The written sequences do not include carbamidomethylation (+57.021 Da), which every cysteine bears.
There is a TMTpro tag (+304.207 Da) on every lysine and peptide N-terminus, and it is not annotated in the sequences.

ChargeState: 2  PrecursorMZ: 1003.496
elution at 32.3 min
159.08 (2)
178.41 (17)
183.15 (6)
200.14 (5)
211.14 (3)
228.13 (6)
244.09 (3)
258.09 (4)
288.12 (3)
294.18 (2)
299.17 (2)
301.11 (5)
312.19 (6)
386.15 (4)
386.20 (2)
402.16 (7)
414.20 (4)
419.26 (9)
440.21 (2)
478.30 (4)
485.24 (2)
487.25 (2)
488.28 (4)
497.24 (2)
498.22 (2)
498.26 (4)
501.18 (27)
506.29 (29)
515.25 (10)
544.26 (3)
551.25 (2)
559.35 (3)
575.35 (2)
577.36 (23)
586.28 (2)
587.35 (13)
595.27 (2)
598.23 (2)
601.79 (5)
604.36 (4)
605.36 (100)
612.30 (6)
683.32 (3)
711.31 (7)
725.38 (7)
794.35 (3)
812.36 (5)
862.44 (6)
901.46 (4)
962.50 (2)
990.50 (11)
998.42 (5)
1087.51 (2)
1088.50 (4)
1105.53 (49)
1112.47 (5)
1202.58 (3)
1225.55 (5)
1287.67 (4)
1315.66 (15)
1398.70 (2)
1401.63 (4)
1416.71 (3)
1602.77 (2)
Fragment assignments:
ion	m/z
b3	605.36
b7	1105.53
b2	506.29
int PCQD	501.18
a3	577.36
b9	1315.66
b3-H2O	587.35
b6	990.50
y5-H2O	515.25
b1	419.26
int TGEN	402.16
int PCQDPI	711.31
int PITGEN	612.30
int PI-CO	183.15
int PIT	312.19
int NL	228.13
b5	862.44
int NL-CO	200.14
int GEN	301.11
int PCQ	386.15
int PITGE	498.26
b7-NH3	1088.50
int GENL	414.20
y9	901.46
a9	1287.67
y13	1401.63
b2-H2O	488.28
int PC	258.09
a2	478.30
int TGE	288.12
b10	1416.71
b8	1202.58
int PI	211.14
int QD	244.09
int NLA	299.17
y2-H2O	159.08
b10-H2O	1398.70
int PIT-H2O	294.18
b7-H2O	1087.51
y4-H2O	386.20
a6	962.50
int PCQDP	598.23
b12	1602.77
What it could be: {"NSVPCQDPITGENLAS": "firm"}
PTMs: only the fixed ones | Share of listed intensity explained: 83% | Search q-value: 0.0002 | Species: Homo sapiens | Residues whose order the peaks leave open: P4-C5, G11-E12, N13-S16

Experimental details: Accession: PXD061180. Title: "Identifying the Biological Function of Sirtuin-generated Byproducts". Species sampled: Homo sapiens. Sample conditions: strain: HCT116; material: cell lysate; extract: soluble fraction after 48-58 °C heat gradient; multiplexed treatments: water control, O-acetyl-ADP-ribose, ADP-ribose, nicotinamide, NAD, AMP (1 mM each). Digested with trypsin. MS/MS on Orbitrap Fusion Lumos, fragmentation by HCD.